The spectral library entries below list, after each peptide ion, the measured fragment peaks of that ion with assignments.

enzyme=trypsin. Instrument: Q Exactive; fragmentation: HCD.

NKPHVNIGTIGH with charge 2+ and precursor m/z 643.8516
96.776/62  102.056/75  110.072/347(Imm-H)  112.088/56
115.087/69  128.071/104  129.102/1000  136.076/88
147.113/67  156.077/441(y1)  159.077/60  169.097/56
173.128/126  175.119/428  184.108/73  185.129/88
185.165/383  187.072/85  187.109/74  198.123/99
201.088/69  201.124/78  204.135/72  209.092/201
213.099/352(y2)  213.159/232  226.118/377(b2-17)  228.135/64
235.119/157  243.147/141(b2)  244.166/108  258.109/57
261.156/344  270.181/216  276.167/145  284.198/88
290.147/97  304.163/83  313.151/86  326.185/62(y3)
327.203/72(internal-VNI)  342.176/69  343.208/79  374.239/265
382.170/94  384.225/67(internal-VNIG)  399.199/69  414.235/93
415.238/148  450.253/64  467.135/74  471.270/120
474.259/91(y9^2+)  478.237/76  479.247/103  487.326/110
490.299/88  495.257/85  512.284/117  522.783/534(y10^2+)
533.236/69  537.281/186  543.766/82  578.271/220
578.798/115  579.308/88  586.295/75  586.829/64(y11^2+)
592.309/128  607.314/95  616.357/63  625.325/175
627.349/124  634.321/151  634.823/173  635.796/63
676.350/59  711.374/98(y7)  714.355/80  729.420/113
733.348/99  747.379/86  754.350/60  763.390/64
810.447/125(y8)  820.413/148  832.419/128  846.442/106
873.479/118  889.486/66  930.423/158  947.501/87(y9)
958.426/174  1002.520/88  1010.489/74  1011.463/68
1044.558/455(y10)  1073.555/342  1131.633/94(b11)  1155.537/82
Conf.: almost certain, 99%

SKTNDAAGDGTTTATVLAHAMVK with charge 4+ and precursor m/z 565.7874
157.097/150  157.134/319  159.076/159  171.113/128
173.056/131  173.092/152  173.128/183  175.120/521
185.093/212  185.128/284  186.087/238  187.144/244
201.123/319  203.102/201  215.102/174  215.138/171
216.098/161  216.134/273(b2)  226.082/144  227.175/135
230.078/129(internal-GDG)  244.092/344(internal-AGD)  246.180/189(y2)  248.161/564
256.092/218(internal-DGT-18)  256.130/146  273.630/187(b5^2+)  274.102/130(internal-DGT)
276.167/221  285.119/139  286.638/150  288.203/151
295.151/152  309.147/157(b6^2+)  313.113/147(internal-TND-18)  318.146/155
331.126/216(internal-TND)  333.194/160  345.222/153  363.188/230
371.194/136  402.160/157(internal-TNDA)  405.210/281  419.178/192
432.260/132  448.260/294(y4)  485.284/202(y9^2+)  489.279/1000
513.795/148  518.296/313  520.801/290(y10^2+)  528.244/147(b5-18)
546.252/782(b5)  547.264/429  549.049/126  560.315/523
571.327/350(y11^2+)  585.318/416(y5)  599.276/182(b6-18)  600.267/183(b6-17)
601.361/232  603.349/358  617.289/673(b6)  621.849/327(y12^2+)
623.341/126  629.374/303  632.337/197  656.356/732(y6)
658.356/336  665.325/134  670.310/141  676.307/145
688.324/251(b7)  689.354/183  700.424/287  700.892/159
716.433/247  722.349/415  724.385/141  745.432/364
747.346/185  748.332/149  768.894/182  769.442/847(y7)
777.908/162(y16-18^2+)  778.390/214(y16-17^2+)  778.710/171  786.908/145(y16^2+)
787.433/169  803.409/156  804.411/195  835.437/131
858.521/203  868.512/377(y8)  906.469/146  916.516/211
969.557/654(y9)  1031.540/129  1040.594/442(y10)  1141.641/271(y11)
Conf.: almost certain, 99%